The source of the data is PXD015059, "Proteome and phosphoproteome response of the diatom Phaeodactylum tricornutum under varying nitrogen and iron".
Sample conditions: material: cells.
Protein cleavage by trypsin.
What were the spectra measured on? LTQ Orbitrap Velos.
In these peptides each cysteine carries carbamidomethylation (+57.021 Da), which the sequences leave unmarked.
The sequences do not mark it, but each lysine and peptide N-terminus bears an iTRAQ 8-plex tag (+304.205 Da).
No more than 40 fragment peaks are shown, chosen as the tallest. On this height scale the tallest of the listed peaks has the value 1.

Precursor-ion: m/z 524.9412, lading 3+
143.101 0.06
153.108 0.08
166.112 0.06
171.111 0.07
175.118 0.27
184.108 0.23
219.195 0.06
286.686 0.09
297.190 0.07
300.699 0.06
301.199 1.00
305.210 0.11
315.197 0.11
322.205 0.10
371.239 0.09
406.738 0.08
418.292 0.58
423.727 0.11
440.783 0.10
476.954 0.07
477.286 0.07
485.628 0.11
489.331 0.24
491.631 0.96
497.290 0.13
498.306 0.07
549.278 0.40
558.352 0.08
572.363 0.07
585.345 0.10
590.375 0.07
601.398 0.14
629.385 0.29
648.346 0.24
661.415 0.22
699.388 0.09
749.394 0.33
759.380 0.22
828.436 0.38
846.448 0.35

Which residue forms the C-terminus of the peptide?
Arginine, R.

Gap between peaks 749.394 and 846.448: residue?
The gap is 97.054, which matches proline (P), residue mass 97.053.

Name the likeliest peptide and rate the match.
LAS[Phospho]APTVCTLR
ID confidence: confident, 99%
Not ruled out: none

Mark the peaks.
175.118 y1, 305.210 cleaved tag, 371.239 y3-H2O, 418.292 b1, 423.727 y7++, 489.331 b2, 549.278 y4, 558.352 b3-H3PO4, 629.385 b4-H3PO4, 648.346 y5, 749.394 y6, 828.436 y7-H2O, 846.448 y7

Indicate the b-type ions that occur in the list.
b1 and b2.